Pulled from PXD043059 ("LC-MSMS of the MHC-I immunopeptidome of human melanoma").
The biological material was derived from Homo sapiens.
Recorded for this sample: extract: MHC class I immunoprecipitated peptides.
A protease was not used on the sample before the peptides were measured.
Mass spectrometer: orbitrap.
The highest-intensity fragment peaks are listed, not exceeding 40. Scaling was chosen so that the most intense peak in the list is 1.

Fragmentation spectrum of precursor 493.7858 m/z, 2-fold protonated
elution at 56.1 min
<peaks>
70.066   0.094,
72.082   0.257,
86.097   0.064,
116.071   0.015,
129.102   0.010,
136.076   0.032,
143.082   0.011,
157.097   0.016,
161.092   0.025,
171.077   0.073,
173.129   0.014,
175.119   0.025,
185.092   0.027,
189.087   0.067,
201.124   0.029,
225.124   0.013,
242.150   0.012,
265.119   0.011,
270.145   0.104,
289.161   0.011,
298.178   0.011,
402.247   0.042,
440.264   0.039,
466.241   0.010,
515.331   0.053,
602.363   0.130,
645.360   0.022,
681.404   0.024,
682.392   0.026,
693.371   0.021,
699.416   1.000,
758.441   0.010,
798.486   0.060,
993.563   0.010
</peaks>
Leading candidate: STVPSILNR (very strong)
Mods: none; Molecular formula: C42H75N13O14; Theoretical neutral mass: 985.5556 Da; Share of listed intensity explained: 91%; Cleavages seen: 7 of 8; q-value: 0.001; Source protein: V-type proton ATPase 116 kDa subunit a 1 (ATP6V0A1, Q93050); Residues the ladder does not order: S1-T2
Identified fragments:
mz,ion
699.416,y6
72.082,imm(V)
602.363,y5
270.145,b3-H2O
70.066,imm(P)
171.077,b2-H2O
189.087,b2
86.097,imm(L/I)
798.486,y7
515.331,y4
402.247,y3
201.124,internal TV
185.092,internal PS
682.392,y6-NH3
175.119,y1
161.092,a2
681.404,y6-H2O
157.097,internal PS-CO
173.129,internal TV-CO
289.161,y2
298.178,internal TVP